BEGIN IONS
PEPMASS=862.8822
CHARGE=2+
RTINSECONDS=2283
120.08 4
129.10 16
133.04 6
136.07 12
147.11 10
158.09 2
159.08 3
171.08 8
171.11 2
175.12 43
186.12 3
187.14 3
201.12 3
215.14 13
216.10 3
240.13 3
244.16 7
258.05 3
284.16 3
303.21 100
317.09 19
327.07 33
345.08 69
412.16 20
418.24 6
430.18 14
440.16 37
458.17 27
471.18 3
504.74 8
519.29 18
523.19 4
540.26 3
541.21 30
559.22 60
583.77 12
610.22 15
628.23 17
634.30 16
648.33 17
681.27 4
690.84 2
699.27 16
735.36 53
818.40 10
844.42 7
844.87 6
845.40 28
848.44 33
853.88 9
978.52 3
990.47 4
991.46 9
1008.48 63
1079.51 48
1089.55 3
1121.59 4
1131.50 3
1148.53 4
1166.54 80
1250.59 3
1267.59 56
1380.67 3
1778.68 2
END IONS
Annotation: y1 +R (175.12), y2 +K (303.21), y3 +D (418.24), y4 +T (519.29), y5 +E (648.33), y6 +S (735.36), y7 +L (848.44), y8 +C[Carbamidomethyl] (1008.48), y8²⁺ (504.74), y9 +A (1079.51), y9²⁺ (540.26), y10 +S (1166.54), y10²⁺ (583.77), y11 +T (1267.59), y11²⁺ (634.30), y12 +L (1380.67), y12²⁺ (690.84), b3 +C[Pyro-carbamidomethyl]GG (258.05), b4 +S (345.08), b5 +L (458.17), b6 +T (559.22), y1-NH3 (158.09), y10-H2O (1148.53), b4-H2O (327.07), b5-H2O (440.16), b6-H2O (541.21), b7-H2O (628.23), b8-H2O (699.27), a4 (317.09), a5 (430.18), parent-H2O²⁺ (853.88), int(SA) (159.08), int(LT-CO) (187.14), int(SL) (201.12), int(LT) (215.14), Imm-C(cam) (133.04)
Hits:
* C[Pyro-carbamidomethyl]GGSLTSAC[Carbamidomethyl]LSETDKR | 70%
* other | 30%
Precursor neutral mass: 1723.750 Da

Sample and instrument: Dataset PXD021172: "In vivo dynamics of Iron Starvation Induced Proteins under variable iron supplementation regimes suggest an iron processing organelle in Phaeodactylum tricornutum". Taxon: Phaeodactylum tricornutum. Sample details: material: cells. Digestion of the proteins employed trypsin. Note that the instrument was Q Exactive Plus.